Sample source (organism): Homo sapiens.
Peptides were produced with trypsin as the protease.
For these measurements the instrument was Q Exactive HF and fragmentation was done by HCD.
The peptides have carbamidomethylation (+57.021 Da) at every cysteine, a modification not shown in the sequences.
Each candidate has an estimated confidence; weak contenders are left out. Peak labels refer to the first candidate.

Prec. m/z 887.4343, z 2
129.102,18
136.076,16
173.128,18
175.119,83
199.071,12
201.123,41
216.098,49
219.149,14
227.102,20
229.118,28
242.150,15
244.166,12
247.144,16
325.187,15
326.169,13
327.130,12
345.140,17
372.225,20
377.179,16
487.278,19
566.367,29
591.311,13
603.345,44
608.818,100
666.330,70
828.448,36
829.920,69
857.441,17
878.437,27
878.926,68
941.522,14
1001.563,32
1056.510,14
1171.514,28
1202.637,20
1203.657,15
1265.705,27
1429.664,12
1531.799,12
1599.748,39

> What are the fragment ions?
- y1, 175.119
- y3, 377.179
- y5, 603.345
- y8++, 487.278
- y10++, 608.818
- y11++, 666.330
- y14++, 829.920
- b2, 229.118
- b10, 1171.514
- b14, 1599.748
- y7-NH3, 857.441
- y12-NH3, 1429.664
- a2, 201.123
- precursor-NH3++, 878.926

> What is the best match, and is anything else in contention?
* DIVDDNEVRDLISDR 99%

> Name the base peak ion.
The peak at m/z 608.818 is the ion y10++, which here means the last 10 residues (NEVRDLISDR), charge 2+.

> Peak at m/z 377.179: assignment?
At m/z 377.179: y3, corresponding to the last 3 residues (SDR), charge 1+.